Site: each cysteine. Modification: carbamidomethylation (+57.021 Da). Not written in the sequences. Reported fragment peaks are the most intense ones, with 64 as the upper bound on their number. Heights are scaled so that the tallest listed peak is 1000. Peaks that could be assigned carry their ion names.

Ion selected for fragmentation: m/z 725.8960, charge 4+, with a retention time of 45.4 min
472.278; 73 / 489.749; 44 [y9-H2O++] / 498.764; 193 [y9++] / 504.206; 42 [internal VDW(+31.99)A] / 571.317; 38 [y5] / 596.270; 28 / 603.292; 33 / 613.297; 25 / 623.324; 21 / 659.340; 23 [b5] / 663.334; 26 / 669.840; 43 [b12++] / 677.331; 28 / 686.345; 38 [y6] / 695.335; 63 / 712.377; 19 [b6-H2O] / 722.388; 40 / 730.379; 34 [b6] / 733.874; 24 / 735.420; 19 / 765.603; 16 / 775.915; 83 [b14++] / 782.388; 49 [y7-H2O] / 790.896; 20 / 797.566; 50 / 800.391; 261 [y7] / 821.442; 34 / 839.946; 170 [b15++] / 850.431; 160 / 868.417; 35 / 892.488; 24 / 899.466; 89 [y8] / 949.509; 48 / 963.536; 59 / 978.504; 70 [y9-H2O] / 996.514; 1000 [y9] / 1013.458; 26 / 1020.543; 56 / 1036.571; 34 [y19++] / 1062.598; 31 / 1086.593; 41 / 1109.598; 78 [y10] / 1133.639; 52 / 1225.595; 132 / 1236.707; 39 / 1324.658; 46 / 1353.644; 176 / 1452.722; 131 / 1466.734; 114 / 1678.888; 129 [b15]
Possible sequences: {"LLVDW(+31.99)AVDSGLHLVQLLPVNDTSVHK": 0.35}
Observed mass: 2899.555 Da

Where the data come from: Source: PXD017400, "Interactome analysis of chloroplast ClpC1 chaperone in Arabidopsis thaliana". organism=Arabidopsis thaliana. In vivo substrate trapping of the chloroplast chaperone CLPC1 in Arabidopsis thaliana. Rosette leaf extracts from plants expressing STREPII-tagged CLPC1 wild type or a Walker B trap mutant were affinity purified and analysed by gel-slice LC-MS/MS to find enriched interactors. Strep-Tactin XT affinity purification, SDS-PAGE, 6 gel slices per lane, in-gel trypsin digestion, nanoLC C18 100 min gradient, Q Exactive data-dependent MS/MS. The sample: material: rosette leaf, StrepTactin affinity eluate. Protease for the digest: trypsin. Instrument: Q Exactive.